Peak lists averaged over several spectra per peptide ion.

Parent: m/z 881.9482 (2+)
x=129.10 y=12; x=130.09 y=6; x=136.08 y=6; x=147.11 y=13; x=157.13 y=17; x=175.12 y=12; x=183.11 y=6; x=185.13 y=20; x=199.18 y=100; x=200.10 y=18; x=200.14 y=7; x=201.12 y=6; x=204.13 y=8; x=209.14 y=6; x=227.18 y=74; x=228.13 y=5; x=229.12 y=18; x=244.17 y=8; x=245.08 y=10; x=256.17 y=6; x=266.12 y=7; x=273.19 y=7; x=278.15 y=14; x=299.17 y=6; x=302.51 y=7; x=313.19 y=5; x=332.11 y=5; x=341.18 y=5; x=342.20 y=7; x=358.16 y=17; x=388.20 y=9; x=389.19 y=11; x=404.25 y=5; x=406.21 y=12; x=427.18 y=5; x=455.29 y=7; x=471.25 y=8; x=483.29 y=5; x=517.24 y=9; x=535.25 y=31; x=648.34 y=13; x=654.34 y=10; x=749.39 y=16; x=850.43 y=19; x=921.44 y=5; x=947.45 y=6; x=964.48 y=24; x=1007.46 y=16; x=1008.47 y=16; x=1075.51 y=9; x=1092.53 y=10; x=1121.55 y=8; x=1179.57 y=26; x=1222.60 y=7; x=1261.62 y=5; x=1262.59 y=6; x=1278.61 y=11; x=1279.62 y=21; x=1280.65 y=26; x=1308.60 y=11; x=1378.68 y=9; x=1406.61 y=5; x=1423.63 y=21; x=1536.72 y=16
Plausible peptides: {"IILDESQNTTIEQMK": "99%"}
Modifications: none
Chemical formula: C74H127N19O28S
Backbone bonds with an ion: 13 of 14
Protein match: PhoH-like protein (ybeZ, P0A9K3)
Protein positions: 239-253
Residues whose order the peaks leave open: none
Fragment assignments:
m/z 147.11: y1 +K
m/z 278.15: y2 +M
m/z 406.21: y3 +Q
m/z 535.25: y4 +E
m/z 648.34: y5 +I
m/z 749.39: y6 +T
m/z 850.43: y7 +T
m/z 964.48: y8 +N
m/z 1092.53: y9 +Q
m/z 1179.57: y10 +S
m/z 1308.60: y11 +E
m/z 1423.63: y12 +D
m/z 1536.72: y13 +L
m/z 227.18: b2 +II
m/z 455.29: b4 +LD
m/z 129.10: y1-H2O
m/z 130.09: y1-NH3
m/z 388.20: y3-H2O
m/z 389.19: y3-NH3
m/z 517.24: y4-H2O
m/z 947.45: y8-NH3
m/z 1075.51: y9-NH3
m/z 1406.61: y12-NH3
m/z 199.18: a2
m/z 201.12: int(LD-CO)
m/z 229.12: int(LD)
m/z 245.08: int(DE)
m/z 332.11: int(DES)
m/z 342.20: int(ILD)
m/z 358.16: int(LDE)
m/z 471.25: int(ILDE)

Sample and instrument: Source organism: Escherichia coli. Fragment ions were generated by HCD.